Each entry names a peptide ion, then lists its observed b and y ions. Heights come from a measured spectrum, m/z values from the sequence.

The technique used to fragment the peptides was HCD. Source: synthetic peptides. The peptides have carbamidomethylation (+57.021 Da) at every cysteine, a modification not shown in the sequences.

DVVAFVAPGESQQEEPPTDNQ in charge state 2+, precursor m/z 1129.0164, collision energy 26
147.076 20 y1
215.103 20 b2
261.119 30 y2
314.171 60 b3
376.146 10 y3
385.208 120 b4
532.277 160 b5
574.247 40 y5
631.345 120 b6
671.299 999 y6
702.382 110 b7
800.342 30 y7
985.499 10 b10
1555.651 30 y14

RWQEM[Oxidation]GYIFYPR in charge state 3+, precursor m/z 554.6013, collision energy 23
175.119 20 y1
272.172 100 y2
291.655 70 y4^2
300.648 10 b4^2
343.188 30 b2
348.197 100 y5^2
374.166 100 b5^2
402.677 140 b6^2
435.235 230 y3
471.246 70 b3
484.208 150 b7^2
531.758 30 y8^2
540.750 70 b8^2
582.303 999 y4
600.289 80 b4
614.284 30 b9^2
695.388 619 y5
747.324 90 b5
804.346 420 b6
858.451 40 y6
915.472 110 y7
967.409 390 b7
1080.493 110 b8
1227.562 10 b9

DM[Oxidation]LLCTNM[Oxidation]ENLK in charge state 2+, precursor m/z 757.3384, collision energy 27
147.113 70 y1
260.197 50 y2
263.070 999 b2
374.240 60 y3
376.154 999 b3
489.238 220 b4
503.282 60 y4
513.223 60 y8^2
569.765 30 y9^2
626.307 60 y10^2
649.268 40 b5
650.318 50 y5
699.825 10 y11^2
750.316 10 b6
764.361 120 y6
865.408 270 y7
1025.439 809 y8
1138.523 340 y9
1251.607 180 y10
1367.564 10 b11

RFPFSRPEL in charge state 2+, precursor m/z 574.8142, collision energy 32
132.102 160 y1
261.145 40 y2
304.177 250 b2
318.169 30 b5^2
358.197 460 y3
396.219 709 b6^2
423.229 200 y7^2
444.746 60 b7^2
509.267 559 b8^2
548.298 210 b4
601.330 120 y5
635.330 200 b5
748.399 80 y6
791.431 130 b6
845.452 999 y7
992.520 799 y8